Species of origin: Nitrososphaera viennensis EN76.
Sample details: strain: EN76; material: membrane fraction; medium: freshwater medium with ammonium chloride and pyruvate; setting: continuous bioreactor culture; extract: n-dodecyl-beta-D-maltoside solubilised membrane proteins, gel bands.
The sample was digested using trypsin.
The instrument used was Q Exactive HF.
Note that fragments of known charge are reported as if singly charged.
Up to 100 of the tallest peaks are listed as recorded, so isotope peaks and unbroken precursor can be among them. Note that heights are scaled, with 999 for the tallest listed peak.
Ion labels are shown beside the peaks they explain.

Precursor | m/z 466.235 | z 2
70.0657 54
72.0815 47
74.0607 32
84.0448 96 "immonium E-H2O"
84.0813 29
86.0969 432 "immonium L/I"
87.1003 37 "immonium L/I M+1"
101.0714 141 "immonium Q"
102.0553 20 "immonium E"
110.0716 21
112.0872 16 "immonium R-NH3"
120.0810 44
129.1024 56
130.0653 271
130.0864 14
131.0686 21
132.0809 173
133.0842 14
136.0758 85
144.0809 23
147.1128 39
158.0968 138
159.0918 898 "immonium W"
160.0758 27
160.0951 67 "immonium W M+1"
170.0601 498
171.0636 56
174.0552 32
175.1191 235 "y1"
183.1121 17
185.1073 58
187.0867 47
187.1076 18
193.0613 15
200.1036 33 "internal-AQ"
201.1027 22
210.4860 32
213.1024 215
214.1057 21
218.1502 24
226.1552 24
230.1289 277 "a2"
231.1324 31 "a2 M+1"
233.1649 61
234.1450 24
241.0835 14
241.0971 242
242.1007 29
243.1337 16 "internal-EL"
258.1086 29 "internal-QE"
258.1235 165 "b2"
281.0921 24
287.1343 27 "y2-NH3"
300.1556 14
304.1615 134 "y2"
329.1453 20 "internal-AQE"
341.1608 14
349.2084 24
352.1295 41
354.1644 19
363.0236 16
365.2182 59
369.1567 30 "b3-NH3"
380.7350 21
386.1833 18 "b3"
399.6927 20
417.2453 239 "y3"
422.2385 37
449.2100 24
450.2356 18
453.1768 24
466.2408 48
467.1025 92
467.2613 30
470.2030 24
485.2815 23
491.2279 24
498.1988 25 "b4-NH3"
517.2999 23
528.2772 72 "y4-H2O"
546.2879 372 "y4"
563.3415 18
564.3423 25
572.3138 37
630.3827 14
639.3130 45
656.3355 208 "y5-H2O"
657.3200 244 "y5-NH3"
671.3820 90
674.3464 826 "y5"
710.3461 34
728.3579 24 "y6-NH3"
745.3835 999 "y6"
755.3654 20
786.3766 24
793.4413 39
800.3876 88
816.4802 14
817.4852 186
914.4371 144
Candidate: WAQELER
Match confidence: very strong
Molecular formula: C41H62N12O13
Matched intensity: 59%
Taxon: Nitrososphaera viennensis
Observed mass: 930.455 Da